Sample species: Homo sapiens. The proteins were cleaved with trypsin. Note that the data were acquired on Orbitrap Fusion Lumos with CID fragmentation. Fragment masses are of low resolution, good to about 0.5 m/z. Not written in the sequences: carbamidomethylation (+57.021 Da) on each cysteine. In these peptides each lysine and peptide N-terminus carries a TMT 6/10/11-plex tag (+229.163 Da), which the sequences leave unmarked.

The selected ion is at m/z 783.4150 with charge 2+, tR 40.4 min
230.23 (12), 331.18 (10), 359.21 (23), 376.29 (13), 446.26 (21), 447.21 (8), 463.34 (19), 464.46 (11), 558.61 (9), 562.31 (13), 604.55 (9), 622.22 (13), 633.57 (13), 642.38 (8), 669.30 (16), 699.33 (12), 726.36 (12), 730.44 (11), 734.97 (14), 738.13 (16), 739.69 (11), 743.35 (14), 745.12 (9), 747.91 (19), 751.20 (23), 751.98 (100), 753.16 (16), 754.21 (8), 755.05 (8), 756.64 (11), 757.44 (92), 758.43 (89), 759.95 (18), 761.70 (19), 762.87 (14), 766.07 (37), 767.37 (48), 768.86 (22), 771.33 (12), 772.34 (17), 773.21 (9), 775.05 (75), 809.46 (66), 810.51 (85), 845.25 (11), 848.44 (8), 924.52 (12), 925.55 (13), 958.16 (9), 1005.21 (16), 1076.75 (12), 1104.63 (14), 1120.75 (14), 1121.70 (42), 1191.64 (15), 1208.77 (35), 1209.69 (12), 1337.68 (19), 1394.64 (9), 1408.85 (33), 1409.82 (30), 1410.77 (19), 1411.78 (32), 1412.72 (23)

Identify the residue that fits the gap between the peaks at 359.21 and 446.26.
gap=87.05; residue=serine (S); residue mass=87.03

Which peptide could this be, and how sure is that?
#1 ESPVDCSVSK | confident

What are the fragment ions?
331.18 (a1), 359.21 (b1), 376.29 (y1), 446.26 (b2), 447.21 (b2 iso1), 463.34 (y2), 562.31 (y3), 604.55 (y9 2+), 642.38 (b4), 757.44 (b5), 809.46 (y5), 924.52 (y6), 1120.75 (y8)

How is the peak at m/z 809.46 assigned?
The signal at m/z 809.46 corresponds to y5, namely the last 5 residues (CSVSK), charge 1+.

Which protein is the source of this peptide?
Friend leukemia integration 1 transcription factor (FLI1, Q01543), residues 78 to 87.

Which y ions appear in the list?
y1, y2, y3, y5, y6, y8 and y9.

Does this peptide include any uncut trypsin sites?
Missed sites: 0.